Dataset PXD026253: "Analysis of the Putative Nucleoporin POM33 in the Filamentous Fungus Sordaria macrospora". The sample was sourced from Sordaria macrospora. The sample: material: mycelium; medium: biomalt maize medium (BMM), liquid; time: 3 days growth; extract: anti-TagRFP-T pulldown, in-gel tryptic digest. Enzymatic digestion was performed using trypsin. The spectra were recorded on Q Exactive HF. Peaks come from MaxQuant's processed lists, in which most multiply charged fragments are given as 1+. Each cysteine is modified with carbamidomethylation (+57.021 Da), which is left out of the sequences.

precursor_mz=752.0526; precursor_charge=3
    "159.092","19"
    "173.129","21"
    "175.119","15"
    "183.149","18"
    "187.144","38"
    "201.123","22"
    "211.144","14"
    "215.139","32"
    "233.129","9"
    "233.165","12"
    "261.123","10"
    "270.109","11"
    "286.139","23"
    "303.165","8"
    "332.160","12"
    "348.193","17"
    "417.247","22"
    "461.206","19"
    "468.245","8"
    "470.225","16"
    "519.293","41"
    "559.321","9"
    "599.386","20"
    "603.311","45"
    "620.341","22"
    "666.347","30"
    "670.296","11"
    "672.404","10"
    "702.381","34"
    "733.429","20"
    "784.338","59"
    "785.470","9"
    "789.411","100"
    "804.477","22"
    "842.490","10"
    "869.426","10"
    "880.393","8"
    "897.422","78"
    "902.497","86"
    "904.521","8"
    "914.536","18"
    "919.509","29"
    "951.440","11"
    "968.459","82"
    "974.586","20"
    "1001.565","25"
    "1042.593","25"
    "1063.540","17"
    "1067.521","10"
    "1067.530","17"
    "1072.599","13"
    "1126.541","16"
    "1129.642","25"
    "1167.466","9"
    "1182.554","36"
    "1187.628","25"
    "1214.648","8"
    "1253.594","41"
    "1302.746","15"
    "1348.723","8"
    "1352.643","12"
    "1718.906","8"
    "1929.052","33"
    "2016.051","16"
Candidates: {"AHDQFANIAVDAVLSVADLER": 0.99}
PTMs: none
Formula: C98H156N28O33
Calculated monoisotopic mass: 2253.1390 Da
Source protein: T-complex protein 1 subunit epsilon (SMACR_06155, A0A8S8ZFU0)
Protein positions: 186-206
Precursor neutral mass: 2253.136 Da
Order not shown by the fragments: A1-A6, A17-D18, L19-E20
Labelled peaks: 173.129 int. LS-CO, 175.119 y1, 201.123 int. LS, 286.139 int. AVD, 417.247 y3, 603.311 y5, 670.296 b6, 702.381 y6, 784.338 b7, 789.411 y7, 869.426 a8, 880.393 b8-NH3, 897.422 b8, 902.497 y8, 951.440 b9-NH3, 968.459 b9, 1001.565 y9, 1067.530 b10, 1072.599 y10, 1182.554 b11, 1187.628 y11, 1253.594 b12